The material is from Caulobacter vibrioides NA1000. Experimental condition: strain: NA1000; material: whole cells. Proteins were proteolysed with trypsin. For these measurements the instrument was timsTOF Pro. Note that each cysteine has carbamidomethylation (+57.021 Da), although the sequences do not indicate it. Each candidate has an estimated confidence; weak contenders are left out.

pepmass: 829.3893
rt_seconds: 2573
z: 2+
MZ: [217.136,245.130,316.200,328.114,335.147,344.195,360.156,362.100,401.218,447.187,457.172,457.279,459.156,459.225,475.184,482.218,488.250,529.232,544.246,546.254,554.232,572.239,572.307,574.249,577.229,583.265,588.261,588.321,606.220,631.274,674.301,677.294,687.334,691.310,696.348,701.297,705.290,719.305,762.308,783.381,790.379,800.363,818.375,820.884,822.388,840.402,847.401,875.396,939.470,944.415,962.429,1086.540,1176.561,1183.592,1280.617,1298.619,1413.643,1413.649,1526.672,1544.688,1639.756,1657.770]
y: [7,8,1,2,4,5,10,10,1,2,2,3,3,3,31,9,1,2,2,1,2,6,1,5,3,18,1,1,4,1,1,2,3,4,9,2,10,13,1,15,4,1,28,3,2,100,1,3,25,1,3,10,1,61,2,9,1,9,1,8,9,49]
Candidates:
- IMDDPFVGSLTFCR (0.99)
Monoisotopic mass: 1656.7640 Da | Explained intensity: 90% | Cleavages seen: 12 of 13 | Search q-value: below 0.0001
Explained peaks:
217.136 a2
245.130 b2
328.114 internal-DDP
335.147 y2
344.195 internal-PFV
360.156 b3
362.100 internal-MDD
401.218 internal-PFVG
447.187 a4
457.172 b4-H2O
459.156 internal-MDDP
459.225 internal-DPFV
475.184 b4
482.218 y3
488.250 internal-PFVGS
544.246 a5
554.232 b5-H2O
572.239 b5
583.265 y4
691.310 a6
696.348 y5
701.297 b6-H2O
719.305 b6
783.381 y6
790.379 a7
800.363 b7-H2O
818.375 b7
822.388 y7-H2O
840.402 y7
847.401 a8
875.396 b8
939.470 y8
944.415 b9-H2O
962.429 b9
1086.540 y9
1176.561 b11
1183.592 y10
1280.617 y11-H2O
1298.619 y11
1413.649 y12
1526.672 y13-H2O
1544.688 y13
1657.770 parent